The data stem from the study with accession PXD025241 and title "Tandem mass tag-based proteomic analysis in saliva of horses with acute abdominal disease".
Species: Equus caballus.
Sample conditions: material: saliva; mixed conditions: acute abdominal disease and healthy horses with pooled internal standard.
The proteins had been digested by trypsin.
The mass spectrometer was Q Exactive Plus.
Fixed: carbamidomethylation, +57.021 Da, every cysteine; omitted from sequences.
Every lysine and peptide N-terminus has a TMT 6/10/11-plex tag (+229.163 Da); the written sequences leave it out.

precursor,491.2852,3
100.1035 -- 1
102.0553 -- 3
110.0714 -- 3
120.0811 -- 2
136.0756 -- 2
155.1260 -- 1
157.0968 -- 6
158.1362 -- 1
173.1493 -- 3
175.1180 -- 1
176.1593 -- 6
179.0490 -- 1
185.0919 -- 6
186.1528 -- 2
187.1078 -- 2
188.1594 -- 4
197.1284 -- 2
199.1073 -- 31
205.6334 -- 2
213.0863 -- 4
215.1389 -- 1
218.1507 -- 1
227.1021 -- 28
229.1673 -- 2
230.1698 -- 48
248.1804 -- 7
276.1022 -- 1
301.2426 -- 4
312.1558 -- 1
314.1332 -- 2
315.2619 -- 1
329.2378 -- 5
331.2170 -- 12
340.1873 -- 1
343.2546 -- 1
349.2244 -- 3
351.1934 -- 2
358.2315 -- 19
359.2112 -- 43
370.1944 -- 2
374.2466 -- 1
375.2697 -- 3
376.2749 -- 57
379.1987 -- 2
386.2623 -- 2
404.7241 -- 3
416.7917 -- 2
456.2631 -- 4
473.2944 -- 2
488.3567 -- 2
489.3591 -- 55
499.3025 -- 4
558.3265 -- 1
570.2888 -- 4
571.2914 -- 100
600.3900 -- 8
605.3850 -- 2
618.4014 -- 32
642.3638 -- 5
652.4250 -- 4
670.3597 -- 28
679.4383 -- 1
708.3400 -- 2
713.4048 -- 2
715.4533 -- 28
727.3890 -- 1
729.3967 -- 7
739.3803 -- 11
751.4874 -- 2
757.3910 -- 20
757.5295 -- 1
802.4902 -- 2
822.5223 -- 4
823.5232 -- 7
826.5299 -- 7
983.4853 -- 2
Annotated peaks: [(376.27, "y1"), (489.36, "y2"), (618.40, "y3"), (715.45, "y4"), (358.23, "y4++"), (802.49, "y5"), (359.21, "b1"), (456.26, "b2"), (571.29, "b3"), (670.36, "b4"), (757.39, "b5"), (983.49, "b7"), (600.39, "y3-H2O"), (349.22, "y4-H2O++"), (739.38, "b5-H2O"), (331.22, "a1"), (642.36, "a4"), (729.40, "a5"), (157.10, "int(SP-CO)"), (185.09, "int(SP)"), (187.11, "int(VS)"), (199.11, "int(PE-CO)"), (213.09, "int(PD)"), (227.10, "int(PE)"), (312.16, "int(PDV)"), (314.13, "int(SPE)"), (340.19, "int(PEI)"), (102.06, "immonium E"), (230.17, "intact tag")]
Candidates:
- EPDVSPEIK | 75%
- EPDVSPELK | 25%
The sequence fits with Ile and with Leu.
Observed mass: 1470.834 Da